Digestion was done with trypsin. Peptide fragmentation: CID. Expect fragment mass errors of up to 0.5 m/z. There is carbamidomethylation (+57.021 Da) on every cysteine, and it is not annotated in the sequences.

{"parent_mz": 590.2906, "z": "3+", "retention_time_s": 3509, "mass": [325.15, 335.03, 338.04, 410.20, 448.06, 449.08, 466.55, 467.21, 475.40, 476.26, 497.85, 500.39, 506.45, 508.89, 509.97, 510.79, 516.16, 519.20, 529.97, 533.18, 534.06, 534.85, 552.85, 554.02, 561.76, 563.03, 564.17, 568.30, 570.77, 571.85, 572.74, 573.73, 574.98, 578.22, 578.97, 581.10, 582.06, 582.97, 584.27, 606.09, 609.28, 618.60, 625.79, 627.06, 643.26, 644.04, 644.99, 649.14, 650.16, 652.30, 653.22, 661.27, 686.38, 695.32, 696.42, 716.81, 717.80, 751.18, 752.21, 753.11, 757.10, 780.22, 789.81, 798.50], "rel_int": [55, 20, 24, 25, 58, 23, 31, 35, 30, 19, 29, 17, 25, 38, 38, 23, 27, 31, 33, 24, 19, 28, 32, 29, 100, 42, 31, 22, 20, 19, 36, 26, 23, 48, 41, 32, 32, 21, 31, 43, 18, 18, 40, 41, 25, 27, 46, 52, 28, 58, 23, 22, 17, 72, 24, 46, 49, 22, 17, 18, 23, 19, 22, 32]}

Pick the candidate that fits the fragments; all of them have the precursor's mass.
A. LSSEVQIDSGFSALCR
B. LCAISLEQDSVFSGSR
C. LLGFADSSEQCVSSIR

LSSEVQIDSGFSALCR, option A.

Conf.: firm, 99%
Annotated peaks: y(2) (335.03) | y(3) (448.06) | y(4) (519.20) | y(5) (606.09) | y(6) (753.11) | y(10)²⁺ (563.03) | b(5) (516.16) | b(10)²⁺ (508.89) | b(12)²⁺ (625.79) | b(13)²⁺ (661.27) | b(14)²⁺ (717.80) | p-H2O³⁺ (584.27)